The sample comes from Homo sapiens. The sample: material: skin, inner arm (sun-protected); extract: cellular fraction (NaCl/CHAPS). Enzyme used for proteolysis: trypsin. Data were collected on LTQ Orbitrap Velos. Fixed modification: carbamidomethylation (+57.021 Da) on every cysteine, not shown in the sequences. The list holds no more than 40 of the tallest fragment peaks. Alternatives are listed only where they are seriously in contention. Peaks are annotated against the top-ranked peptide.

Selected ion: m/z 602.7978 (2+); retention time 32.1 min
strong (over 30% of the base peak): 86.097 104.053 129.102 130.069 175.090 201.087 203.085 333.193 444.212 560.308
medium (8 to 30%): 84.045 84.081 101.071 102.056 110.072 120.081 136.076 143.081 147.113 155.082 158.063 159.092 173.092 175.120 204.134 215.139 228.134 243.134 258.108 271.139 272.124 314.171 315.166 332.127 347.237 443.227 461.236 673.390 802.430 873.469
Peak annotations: 84.045 immonium E-18; 84.081 immonium K-17; 86.097 immonium L/I; 101.071 immonium Q; 102.056 immonium E; 104.053 immonium M; 129.102 y1-18; 147.113 y1; 173.092 internal AE-28; 175.090 a2; 201.087 internal AE; 203.085 b2; 204.134 y2; 215.139 internal EL-28; 228.134 internal VQ; 243.134 internal EL; 258.108 internal QE; 272.124 internal AEA; 314.171 internal AEL; 315.166 y3-18; 332.127 b3; 443.227 y4-18; 444.212 y4-17; 461.236 y4; 560.308 y5; 673.390 y6; 802.430 y7; 873.469 y8
Ranking:
1. MAEAELVQEGK	99%
Chemical formula: C50H85N13O19S | Intensity explained: 77% | Cleavages seen: 8 of 10 | Protein: Caspase-14 (CASP14, P31944) | Position in protein: 213-223 | Precursor neutral mass: 1203.581 Da